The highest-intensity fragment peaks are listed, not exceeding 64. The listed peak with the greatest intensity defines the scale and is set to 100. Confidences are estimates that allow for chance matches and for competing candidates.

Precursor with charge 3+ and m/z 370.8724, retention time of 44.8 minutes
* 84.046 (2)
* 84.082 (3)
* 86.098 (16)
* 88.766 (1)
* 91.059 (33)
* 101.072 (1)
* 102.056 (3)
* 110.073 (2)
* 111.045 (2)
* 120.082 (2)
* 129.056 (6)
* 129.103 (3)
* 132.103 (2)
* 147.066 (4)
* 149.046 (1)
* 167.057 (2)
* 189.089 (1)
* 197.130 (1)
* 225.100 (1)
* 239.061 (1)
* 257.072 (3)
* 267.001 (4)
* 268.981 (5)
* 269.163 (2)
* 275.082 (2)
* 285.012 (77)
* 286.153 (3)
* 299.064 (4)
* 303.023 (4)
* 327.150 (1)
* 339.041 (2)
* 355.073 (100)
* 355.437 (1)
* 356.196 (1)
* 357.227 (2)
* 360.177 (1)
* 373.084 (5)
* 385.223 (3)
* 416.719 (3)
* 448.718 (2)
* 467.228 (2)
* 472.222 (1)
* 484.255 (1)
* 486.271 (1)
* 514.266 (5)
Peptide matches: {"REVEIQSHL": "probable"}
Modified residues: none; Share of listed intensity explained: 14%; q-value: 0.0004; Taxon: Homo sapiens; Observed mass: 1109.595 Da; Residues whose order the peaks leave open: R1-E2
Annotation:
84.05 imm. E-H2O
86.10 imm. L/I
101.07 imm. Q
102.06 imm. E
110.07 imm. H
132.10 y1
269.16 y2
286.15 b2
356.20 y3
357.23 a3
385.22 b3
467.23 y4-NH3
484.26 y4
486.27 a4
514.27 b4

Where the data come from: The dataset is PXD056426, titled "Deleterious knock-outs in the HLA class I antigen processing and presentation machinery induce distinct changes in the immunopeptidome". Organism of origin: Homo sapiens. Conditions of this sample: strain: HAP1; material: cultured cells; extract: HLA class I immunopeptides (W6/32 immunoprecipitation). These peptides were analyzed without prior protease digestion. Run on Q Exactive HF, fragmented with HCD.